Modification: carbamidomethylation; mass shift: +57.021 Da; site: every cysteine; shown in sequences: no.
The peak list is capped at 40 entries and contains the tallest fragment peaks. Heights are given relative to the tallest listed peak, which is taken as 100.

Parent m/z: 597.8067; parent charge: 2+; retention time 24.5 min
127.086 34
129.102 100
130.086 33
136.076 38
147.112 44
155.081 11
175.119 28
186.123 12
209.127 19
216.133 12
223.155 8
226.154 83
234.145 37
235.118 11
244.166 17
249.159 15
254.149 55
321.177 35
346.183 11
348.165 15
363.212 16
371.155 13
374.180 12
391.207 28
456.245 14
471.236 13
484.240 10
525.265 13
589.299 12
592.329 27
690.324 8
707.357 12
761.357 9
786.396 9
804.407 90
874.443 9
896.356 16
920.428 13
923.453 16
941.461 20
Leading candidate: ESSPFRGLSSK (good, 90%)
Mods: none
Chemical formula: C51H83N15O18
Error: -4.4 ppm
Matched intensity: 30%
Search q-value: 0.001
From protein: Cyclic GMP-AMP synthase (Cgas, Q8BNZ9)
Residues: 1-11
Order not fixed by the main ion series: E1-G7
Fragment matches:
129.10  y1-H2O
130.09  y1-NH3
147.11  y1
216.13  y2-H2O
234.15  y2
321.18  y3
589.30  precursor-NH3²⁺
761.36  b7
874.44  b8

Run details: The sample was taken from Mus musculus. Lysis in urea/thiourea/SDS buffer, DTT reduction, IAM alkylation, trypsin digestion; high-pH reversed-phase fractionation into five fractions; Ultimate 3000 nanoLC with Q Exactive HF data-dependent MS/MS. The digestion used trypsin. The peptide ions were fragmented by HCD; the mass spectrometer was Q Exactive HF.